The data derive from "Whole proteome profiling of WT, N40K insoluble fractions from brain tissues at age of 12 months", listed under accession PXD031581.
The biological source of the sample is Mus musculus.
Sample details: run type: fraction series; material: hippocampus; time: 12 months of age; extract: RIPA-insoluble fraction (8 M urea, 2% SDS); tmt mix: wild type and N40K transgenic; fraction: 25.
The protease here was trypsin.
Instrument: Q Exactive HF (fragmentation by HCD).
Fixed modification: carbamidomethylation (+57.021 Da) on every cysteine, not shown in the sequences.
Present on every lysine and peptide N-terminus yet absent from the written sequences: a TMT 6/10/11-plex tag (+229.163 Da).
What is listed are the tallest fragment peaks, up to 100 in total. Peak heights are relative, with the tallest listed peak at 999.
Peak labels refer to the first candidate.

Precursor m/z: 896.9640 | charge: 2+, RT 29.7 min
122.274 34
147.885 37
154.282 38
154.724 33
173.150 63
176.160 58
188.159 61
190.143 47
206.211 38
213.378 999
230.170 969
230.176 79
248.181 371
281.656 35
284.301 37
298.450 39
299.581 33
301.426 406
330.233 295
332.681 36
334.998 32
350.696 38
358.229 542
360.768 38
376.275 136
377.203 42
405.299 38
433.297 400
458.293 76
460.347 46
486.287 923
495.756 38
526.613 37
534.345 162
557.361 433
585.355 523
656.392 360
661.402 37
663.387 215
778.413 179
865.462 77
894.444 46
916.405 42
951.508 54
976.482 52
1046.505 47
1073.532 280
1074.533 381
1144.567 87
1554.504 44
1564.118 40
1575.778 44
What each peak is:
230.170,whole tag
330.233,a1
358.229,b1
376.275,y1
433.297,y2
458.293,a2
486.287,b2
534.345,y3
557.361,a3
585.355,b3
656.392,b4
663.387,y4
778.413,y5
951.508,b7-CH4SO
976.482,y7-CH4SO
1073.532,y8-CH4SO
1144.567,y9-CH4SO
Proposed peptide: QQVAPM[Oxidation]DDETGK
Chance of being right: 99%
Modifications: oxidation on M6 | Chemical formula: C69[13C]8H127N17[15N]2O27S | Monoisotopic mass: 1791.9079 Da | Precursor error: +3.1 ppm | Cleavages seen: 9 of 11 | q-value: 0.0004 | Protein match: Spectrin alpha chain, non-erythrocytic 1 (Sptan1, P16546) | Location: 958-969 | Species: Mus musculus